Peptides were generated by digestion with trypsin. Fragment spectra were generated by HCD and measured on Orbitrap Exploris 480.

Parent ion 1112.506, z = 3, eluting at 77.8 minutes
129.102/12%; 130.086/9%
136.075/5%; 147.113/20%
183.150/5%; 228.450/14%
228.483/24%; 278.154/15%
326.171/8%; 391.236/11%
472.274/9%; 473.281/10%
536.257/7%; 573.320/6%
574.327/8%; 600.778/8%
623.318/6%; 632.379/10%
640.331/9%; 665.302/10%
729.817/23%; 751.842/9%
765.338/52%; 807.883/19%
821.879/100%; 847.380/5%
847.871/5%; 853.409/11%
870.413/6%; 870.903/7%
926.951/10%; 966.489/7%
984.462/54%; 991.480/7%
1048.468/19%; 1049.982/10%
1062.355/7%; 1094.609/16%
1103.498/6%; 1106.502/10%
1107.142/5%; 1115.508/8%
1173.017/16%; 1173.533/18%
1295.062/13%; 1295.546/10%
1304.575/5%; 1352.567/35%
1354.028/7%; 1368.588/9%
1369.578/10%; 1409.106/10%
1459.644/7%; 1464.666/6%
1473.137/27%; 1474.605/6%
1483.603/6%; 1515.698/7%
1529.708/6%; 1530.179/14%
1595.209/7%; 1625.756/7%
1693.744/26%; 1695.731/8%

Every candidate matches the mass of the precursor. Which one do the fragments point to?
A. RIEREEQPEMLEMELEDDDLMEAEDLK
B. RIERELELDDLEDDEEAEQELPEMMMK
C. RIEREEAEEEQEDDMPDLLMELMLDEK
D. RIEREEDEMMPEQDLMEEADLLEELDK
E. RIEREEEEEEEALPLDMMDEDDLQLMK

Result: E, RIEREEEEEEEALPLDMMDEDDLQLMK.

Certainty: 0.99
Annotated peaks: 129.10 [y1-H2O], 130.09 [y1-NH3], 147.11 [y1], 278.15 [y2], 326.17 [internal PLD], 391.24 [y3], 536.26 [b8(2+)], 600.78 [b9(2+)], 632.38 [y5], 665.30 [b10(2+)], 729.82 [b11(2+)], 765.34 [b12(2+)], 821.88 [b13(2+)], 847.38 [y14(2+)], 870.41 [b14(2+)], 926.95 [b15(2+)], 984.46 [b16(2+)], 991.48 [y8], 1049.98 [b17(2+)], 1106.50 [y9], 1115.51 [b18(2+)], 1173.02 [b19(2+)], 1295.06 [b21(2+)], 1352.57 [b22(2+)], 1368.59 [y11], 1409.11 [b23(2+)], 1473.14 [b24(2+)], 1483.60 [y12], 1595.21 [b26(2+)], 1693.74 [y14]